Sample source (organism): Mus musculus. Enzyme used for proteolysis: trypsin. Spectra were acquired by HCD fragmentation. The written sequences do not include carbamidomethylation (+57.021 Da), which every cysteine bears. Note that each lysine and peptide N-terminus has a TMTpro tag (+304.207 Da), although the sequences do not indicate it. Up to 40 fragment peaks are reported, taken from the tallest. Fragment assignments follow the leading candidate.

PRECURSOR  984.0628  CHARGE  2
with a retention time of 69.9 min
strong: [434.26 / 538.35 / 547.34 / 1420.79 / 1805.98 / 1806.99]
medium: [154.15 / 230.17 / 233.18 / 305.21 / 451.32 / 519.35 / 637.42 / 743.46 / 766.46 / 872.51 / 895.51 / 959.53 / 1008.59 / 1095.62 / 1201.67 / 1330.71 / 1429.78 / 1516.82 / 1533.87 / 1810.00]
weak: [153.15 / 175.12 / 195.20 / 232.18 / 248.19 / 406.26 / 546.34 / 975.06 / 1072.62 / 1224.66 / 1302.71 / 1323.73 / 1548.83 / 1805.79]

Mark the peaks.
y1 +K: 451.32
y2 +S: 538.35
y3 +V: 637.42
y4 +E: 766.46
y5 +E: 895.51
y6 +I: 1008.59
y7 +S: 1095.62
y8 +E: 1224.66
y9 +V: 1323.73
y10 +P: 1420.79
y11 +I: 1533.87
b1 +E: 434.26
b2 +I: 547.34
b4 +PV: 743.46
b5 +E: 872.51
b6 +S: 959.53
b7 +I: 1072.62
b8 +E: 1201.67
b9 +E: 1330.71
b10 +V: 1429.78
b11 +S: 1516.82
a1: 406.26
a2: 519.35
a9: 1302.71
parent-H2O(2+): 975.06
cleaved tag: 305.21

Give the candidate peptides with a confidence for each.
EIPVESIEEVSK [very strong, 99%]

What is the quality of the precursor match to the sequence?
Using the theoretical m/z of 984.0633, one obtains an error of -0.5 ppm.

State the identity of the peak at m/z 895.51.
The peak at m/z 895.51 is the ion y5, which here means the last 5 residues (EEVSK), charge 1+.

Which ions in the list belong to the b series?
b1, b2, b4, b5, b6, b7, b8, b9, b10 and b11.